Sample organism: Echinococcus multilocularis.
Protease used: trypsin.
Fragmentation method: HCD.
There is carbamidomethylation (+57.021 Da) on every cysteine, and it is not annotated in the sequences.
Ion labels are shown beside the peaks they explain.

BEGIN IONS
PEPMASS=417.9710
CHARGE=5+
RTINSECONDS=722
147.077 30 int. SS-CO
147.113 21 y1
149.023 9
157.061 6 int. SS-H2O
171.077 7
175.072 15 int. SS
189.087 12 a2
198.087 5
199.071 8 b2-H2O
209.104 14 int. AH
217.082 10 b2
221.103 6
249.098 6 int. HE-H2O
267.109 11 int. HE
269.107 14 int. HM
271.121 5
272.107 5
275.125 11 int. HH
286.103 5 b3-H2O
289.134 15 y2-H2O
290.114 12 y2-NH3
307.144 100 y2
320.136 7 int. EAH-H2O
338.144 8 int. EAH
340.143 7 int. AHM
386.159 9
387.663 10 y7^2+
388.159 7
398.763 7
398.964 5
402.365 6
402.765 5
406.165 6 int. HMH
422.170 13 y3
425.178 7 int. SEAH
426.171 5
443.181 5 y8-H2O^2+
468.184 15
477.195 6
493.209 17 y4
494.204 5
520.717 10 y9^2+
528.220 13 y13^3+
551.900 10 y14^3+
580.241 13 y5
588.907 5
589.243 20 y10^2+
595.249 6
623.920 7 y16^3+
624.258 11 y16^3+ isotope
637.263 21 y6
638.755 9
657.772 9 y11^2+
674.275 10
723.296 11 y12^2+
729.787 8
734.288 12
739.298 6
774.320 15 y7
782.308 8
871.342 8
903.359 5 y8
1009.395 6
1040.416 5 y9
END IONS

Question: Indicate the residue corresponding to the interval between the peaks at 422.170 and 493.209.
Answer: The separation is 71.039, consistent with alanine (A) at residue mass 71.037.

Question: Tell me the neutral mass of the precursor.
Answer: 2084.819 Da, i.e. (m/z − 1.00728) × 5.

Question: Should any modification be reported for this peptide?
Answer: Yes, the peptide is modified: acetylation on the N-terminus.

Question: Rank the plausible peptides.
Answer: [Acetyl]-SSSEAHMHHHEHGSADCK, near certain, 99%

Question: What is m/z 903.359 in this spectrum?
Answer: That's y8 at m/z 903.359, in other words the last 8 residues (EHGSADCK), charge 1+.

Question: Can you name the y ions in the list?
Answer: y1, y2, y3, y4, y5, y6, y7, y8, y9, y10, y11, y12, y13, y14 and y16.

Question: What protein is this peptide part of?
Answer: Expressed conserved protein (EmuJ_000108800, A0A087VYA2), residues 2 to 19.